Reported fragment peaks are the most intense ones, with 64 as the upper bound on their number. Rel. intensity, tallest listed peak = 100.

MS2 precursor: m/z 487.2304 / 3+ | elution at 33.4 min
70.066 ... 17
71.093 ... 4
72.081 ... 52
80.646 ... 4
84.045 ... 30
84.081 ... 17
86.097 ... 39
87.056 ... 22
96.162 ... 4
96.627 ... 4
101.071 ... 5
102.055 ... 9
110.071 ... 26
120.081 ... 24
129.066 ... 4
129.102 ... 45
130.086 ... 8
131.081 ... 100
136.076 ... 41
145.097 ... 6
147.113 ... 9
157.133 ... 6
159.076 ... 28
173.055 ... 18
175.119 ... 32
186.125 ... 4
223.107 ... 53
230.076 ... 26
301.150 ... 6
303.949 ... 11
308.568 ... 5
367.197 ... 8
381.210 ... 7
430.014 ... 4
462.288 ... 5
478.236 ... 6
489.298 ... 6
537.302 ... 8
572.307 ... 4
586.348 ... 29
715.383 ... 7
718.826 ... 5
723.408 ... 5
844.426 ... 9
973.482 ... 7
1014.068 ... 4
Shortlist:
  SADGGVEEEPWKR, confident
Calculated monoisotopic mass: 1458.6739 Da | Intensity explained: 48% | Cleavages seen: 7 of 12 | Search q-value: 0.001 | Protein match: Amino acid transporter (SLC1A2, Q9BDJ1) | Residues: 560-572 | Taxon: Felis catus | Neutral mass: 1458.669 Da | Order not fixed by the main ion series: S1-A2, D3-V6, W11-K12
Fragment matches: 131.081 -> a2, 72.081 -> imm(V), 175.119 -> y1, 84.045 -> imm(E-H2O), 586.348 -> y4, 159.076 -> b2, 230.076 -> internal-DGG, 84.081 -> imm(K-NH3), 70.066 -> imm(P), 844.426 -> y6, 102.055 -> imm(E), 715.383 -> y5, 973.482 -> y7, 489.298 -> y3, 478.236 -> y7-H2O^2

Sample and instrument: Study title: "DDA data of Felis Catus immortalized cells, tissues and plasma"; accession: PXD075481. The origin of the sample is Felis catus. Recorded for this sample: material: brain tissue; health: healthy. The sample was digested using trypsin. Note that the data were acquired on Q Exactive HF with HCD fragmentation.